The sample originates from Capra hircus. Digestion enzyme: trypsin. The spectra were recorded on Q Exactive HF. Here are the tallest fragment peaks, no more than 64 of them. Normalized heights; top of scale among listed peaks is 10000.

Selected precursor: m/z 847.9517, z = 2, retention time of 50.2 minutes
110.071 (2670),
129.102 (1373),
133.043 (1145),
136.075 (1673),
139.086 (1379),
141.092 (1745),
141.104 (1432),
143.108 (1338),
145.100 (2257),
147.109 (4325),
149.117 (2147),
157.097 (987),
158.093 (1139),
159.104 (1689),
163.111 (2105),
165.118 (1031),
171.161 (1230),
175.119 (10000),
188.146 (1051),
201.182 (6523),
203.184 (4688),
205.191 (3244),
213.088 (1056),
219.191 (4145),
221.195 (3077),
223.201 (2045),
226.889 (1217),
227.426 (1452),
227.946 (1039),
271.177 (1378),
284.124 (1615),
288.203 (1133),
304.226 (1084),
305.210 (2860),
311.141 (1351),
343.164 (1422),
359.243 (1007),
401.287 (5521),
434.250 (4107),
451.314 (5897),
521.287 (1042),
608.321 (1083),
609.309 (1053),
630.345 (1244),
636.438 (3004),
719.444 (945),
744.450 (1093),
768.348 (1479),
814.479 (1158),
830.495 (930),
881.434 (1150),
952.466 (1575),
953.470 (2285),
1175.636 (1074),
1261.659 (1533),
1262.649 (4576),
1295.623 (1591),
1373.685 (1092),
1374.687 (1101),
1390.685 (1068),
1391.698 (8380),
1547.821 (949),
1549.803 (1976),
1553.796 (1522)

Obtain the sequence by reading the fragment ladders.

The neutral mass of the precursor (m/z 847.9517, 2+) is 1693.889 Da.

The y ions, taken from the C-terminus, build up from water plus a proton (19.018):
y1 175.119: +156.101 = R
y2 288.203: +113.084 = L/I
y3 401.287: +113.084 = L/I
y 814.479: +413.192 = a gap, not read here
y 1261.659: +447.180 = a gap, not read here
Between the last y ion and the whole peptide (MH+): 433.24 = E with the terminal +304.21

b ladder from the N-terminus, baseline proton = 1.007:
b2 521.287: +520.280 = perhaps D + T, or E + S, after taking off the terminal +304.21 (order unknown)
b3 608.321: +87.034 = S
b4 768.348: +160.027 = C(+57.02)
b5 881.434: +113.086 = L/I
b6 952.466: +71.032 = A

From b 521.287, y 1261.659 and the neutral mass: 87.04 = S
From b 952.466, y 401.287 and the neutral mass: 342.15 = a gap, not read here

Combined: [iTRAQ8plex]-ESSC[Carbamidomethyl]LA<gap 342.15>LLR. These steps give only the mass of each gap. Any L could be I.

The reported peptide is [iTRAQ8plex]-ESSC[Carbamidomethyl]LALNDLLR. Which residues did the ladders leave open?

LND weighs 342.154, for the gap of 342.15.
Whole peptide: calculated 1693.898 Da, measured 1693.889.

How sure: confident
Explained peaks:
* 175.119 = y1
* 288.203 = y2
* 401.287 = y3
* 814.479 = y7
* 1261.659 = y11
* 521.287 = b2
* 608.321 = b3
* 768.348 = b4
* 881.434 = b5
* 952.466 = b6
* 158.093 = y1-17
* 271.177 = y2-17
* 1390.685 = b10-17
* 343.164 = internal LND
* 133.043 = imm(C(cam))